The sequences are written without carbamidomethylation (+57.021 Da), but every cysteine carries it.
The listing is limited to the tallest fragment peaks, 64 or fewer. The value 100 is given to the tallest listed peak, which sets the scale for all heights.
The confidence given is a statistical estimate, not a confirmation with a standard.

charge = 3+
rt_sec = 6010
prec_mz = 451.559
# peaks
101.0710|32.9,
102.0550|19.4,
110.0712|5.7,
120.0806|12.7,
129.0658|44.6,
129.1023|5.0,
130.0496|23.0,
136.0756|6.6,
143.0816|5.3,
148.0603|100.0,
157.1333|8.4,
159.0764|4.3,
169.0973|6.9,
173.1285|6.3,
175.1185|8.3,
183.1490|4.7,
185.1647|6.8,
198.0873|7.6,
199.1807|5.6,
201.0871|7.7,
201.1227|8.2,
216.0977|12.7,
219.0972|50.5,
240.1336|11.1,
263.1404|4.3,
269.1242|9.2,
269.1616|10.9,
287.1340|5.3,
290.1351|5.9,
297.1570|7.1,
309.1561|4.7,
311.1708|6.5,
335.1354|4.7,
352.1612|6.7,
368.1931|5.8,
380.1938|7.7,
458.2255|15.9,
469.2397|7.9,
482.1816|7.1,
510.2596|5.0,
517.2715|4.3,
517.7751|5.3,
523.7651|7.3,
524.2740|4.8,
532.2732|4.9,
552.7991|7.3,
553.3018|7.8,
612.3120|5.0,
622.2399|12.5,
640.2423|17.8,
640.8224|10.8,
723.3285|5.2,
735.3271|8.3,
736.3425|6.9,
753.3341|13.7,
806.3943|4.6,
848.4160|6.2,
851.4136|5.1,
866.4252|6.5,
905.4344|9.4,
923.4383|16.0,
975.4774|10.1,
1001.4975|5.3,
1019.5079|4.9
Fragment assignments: no ion series assigned
Proposed sequence: none found

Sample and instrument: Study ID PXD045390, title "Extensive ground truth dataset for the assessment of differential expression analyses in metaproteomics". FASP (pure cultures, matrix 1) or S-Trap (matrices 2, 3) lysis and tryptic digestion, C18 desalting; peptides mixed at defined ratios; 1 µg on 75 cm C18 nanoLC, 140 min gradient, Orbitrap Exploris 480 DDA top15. Proteolytic enzyme: trypsin. The spectra come from Orbitrap Exploris 480, and fragmentation was by HCD.